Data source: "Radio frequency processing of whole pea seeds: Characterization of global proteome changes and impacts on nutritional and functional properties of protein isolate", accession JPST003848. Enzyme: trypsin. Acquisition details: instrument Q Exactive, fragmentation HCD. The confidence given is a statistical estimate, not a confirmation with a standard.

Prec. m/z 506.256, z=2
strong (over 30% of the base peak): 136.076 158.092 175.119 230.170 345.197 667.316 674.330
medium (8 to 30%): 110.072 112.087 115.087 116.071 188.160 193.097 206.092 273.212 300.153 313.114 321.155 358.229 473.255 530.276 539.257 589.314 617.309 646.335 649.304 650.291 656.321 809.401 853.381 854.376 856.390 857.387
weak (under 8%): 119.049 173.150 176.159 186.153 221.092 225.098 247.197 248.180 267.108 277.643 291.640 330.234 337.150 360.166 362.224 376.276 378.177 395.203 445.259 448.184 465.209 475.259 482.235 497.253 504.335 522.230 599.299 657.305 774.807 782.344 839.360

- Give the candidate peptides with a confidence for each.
  [TMT6plex]-DQGSGYR
Certainty: 0.99
Other possibilities: none found

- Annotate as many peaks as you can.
  y1 at 175.119 | y3 at 395.203 | y4 at 482.235 | y5 at 539.257 | y6 at 667.316 | b1 at 345.197 | b2 at 473.255 | b3 at 530.276 | b4 at 617.309 | b5 at 674.330 | y1-NH3 at 158.092 | y2-NH3 at 321.155 | y3-NH3 at 378.177 | y4-NH3 at 465.209 | y5-NH3 at 522.230 | y6-H2O at 649.304 | y6-NH3 at 650.291 | b4-H2O at 599.299 | b5-H2O at 656.321 | b5-NH3 at 657.305 | a2 at 445.259 | a4 at 589.314 | a5 at 646.335 | parent-H2O^2 at 497.253 | internal-GY-CO at 193.097 | internal-GY at 221.092 | immonium R-NH3 at 112.087 | immonium Y at 136.076 | tag ion at 230.170